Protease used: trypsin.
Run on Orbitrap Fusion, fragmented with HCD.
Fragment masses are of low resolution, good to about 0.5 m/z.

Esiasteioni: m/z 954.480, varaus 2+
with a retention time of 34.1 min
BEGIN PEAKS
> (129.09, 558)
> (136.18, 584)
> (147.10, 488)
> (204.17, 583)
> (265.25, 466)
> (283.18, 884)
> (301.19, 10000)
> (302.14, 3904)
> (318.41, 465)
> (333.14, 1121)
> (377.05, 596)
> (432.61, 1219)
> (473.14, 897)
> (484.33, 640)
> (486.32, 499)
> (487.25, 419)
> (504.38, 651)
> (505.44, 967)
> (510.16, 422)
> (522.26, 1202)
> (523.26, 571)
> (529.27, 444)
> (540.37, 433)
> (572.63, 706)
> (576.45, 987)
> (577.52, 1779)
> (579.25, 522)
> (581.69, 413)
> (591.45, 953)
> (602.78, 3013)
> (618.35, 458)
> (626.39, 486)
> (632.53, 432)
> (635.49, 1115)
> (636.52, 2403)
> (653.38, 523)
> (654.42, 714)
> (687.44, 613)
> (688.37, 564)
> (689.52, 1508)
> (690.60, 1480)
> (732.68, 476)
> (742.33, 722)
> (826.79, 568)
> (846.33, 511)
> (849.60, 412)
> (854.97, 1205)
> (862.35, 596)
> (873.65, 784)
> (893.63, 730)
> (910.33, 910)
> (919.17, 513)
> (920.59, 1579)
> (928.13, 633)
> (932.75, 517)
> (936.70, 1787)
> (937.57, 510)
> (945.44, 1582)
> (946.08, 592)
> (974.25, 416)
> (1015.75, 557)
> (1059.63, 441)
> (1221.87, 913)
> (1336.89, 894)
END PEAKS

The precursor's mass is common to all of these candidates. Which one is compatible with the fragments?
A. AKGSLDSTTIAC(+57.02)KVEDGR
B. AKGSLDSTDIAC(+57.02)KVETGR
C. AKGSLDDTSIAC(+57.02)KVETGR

C: AKGSLDDTSIAC(+57.02)KVETGR. Matched b and y ions: 7 for A, 10 for B and 12 for C.

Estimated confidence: 99%
Fragment matches:
333.14,y(3)
602.78,y(11)-H2O++
687.44,b(7)
689.52,y(6)
849.60,y(7)
854.97,y(16)++
910.33,y(17)-H2O++
919.17,y(17)++
920.59,y(8)
945.44,parent-H2O++
1015.75,y(9)-H2O
1059.63,b(11)
1221.87,y(11)
1336.89,y(12)